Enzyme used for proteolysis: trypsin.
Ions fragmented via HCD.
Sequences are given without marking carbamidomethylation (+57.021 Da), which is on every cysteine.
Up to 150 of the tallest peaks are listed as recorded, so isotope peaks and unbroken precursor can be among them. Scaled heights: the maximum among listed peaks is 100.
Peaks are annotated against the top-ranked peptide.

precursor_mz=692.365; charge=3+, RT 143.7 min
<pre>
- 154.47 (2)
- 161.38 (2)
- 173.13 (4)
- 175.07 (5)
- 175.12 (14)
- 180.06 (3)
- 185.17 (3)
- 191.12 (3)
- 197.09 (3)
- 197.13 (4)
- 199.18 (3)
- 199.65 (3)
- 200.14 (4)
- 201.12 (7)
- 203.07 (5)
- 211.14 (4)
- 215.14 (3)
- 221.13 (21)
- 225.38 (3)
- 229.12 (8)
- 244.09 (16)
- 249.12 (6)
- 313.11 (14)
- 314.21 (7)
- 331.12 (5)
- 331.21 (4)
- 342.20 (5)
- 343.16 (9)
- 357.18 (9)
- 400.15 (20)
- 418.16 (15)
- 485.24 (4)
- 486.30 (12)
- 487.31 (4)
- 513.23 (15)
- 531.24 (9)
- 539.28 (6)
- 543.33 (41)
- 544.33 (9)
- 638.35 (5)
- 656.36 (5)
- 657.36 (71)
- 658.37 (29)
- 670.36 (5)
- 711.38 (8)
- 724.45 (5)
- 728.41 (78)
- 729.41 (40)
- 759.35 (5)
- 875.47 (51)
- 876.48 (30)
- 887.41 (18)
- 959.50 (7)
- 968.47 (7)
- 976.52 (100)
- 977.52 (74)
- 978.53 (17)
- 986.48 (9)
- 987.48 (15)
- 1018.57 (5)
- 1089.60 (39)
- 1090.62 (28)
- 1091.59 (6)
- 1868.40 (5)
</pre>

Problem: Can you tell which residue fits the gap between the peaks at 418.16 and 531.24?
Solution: A gap of 113.08 fits leucine or isoleucine (L/I), residue mass 113.08.

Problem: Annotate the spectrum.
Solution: y_1 +R 175.12, y_4 +PLT 486.30, y_5 +G 543.33, y_6 +N 657.36, y_7 +A 728.41, y_8 +F 875.47, y_9 +T 976.52, y_10 +I 1089.60, b_2 +DS 203.07, b_3 +Q 331.12, b_4 +S 418.16, b_5 +L 531.24, b_7 +LD 759.35, b_8 +Q 887.41, b_9 +V 986.48, y_7-17 711.38, y_9-17 959.50, b_3-18 313.11, b_4-18 400.15, b_5-18 513.23, b_9-18 968.47, a_2 175.07, internal SL-28 173.13, internal IT-18 197.13, internal SL 201.12, internal PL 211.14, internal IT 215.14, internal TF-28 221.13, internal LD 229.12, internal DQ 244.09, internal TF 249.12, internal SLL 314.21, internal LLD 342.20, internal DQV 343.16, internal LDQ 357.18, y_4 13C 487.31, y_5 13C 544.33, y_7 13C 729.41, y_8 13C 876.48, y_9 13C 977.52, y_9 13C2 978.53, y_10 13C 1090.62

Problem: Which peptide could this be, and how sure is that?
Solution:
1. DSQSLLDQVITFANGPLTR (99%)

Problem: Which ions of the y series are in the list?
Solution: y1, y4, y5, y6, y7, y8, y9 and y10.

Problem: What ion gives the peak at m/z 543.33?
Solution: m/z 543.33 is labelled y_5, which refers to the last 5 residues (GPLTR), charge 1+.